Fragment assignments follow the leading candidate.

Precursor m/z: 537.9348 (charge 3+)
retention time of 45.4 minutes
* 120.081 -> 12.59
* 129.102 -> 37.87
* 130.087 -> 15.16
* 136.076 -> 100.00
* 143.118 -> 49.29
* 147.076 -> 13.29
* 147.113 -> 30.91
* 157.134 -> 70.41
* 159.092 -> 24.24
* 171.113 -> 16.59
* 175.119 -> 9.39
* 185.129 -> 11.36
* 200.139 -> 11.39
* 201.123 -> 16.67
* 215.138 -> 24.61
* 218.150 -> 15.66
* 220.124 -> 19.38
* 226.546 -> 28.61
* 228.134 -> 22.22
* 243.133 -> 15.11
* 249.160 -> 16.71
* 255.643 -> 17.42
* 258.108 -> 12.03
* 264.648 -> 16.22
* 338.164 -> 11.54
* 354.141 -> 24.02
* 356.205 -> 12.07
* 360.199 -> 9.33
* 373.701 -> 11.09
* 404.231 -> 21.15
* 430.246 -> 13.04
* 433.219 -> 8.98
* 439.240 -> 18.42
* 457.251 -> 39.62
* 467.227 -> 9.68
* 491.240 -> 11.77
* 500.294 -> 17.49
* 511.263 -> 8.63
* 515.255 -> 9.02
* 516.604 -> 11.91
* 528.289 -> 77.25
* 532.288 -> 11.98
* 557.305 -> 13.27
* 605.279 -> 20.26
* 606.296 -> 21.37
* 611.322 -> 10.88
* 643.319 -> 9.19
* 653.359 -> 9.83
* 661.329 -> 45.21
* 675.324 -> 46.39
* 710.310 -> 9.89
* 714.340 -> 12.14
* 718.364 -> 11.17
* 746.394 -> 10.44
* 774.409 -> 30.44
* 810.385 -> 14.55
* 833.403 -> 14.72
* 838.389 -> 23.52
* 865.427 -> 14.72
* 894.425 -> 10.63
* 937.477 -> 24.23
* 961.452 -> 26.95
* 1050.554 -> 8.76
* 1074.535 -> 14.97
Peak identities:
175.119 → y1
360.199 → y3
491.240 → y4
605.279 → y5
718.364 → y6
833.403 → y7
961.452 → y8
1074.535 → y9
606.296 → y10++
714.340 → y12++
185.129 → b2
894.425 → b8
157.134 → a2
354.141 → internal SEH
467.227 → internal ISEH
Putative peptide: AISEHLQDLNMNAR
P(correct): 0.99
Modified residues: none
Chemical formula: C66H110N22O23S
Precursor mass error: -0.6 ppm
Share of listed intensity explained: 21%
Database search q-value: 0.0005
Taxon: Fervidobacterium pennivorans
Observed mass: 1610.783 Da

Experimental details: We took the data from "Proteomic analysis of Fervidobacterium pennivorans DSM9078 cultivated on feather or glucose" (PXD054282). The sample derives from Fervidobacterium pennivorans DSM 9078. Sample details: strain: DSM 9078; genome: CP003260. Proteins were cut into peptides with trypsin. Mass spectrometer: Orbitrap Exploris 480.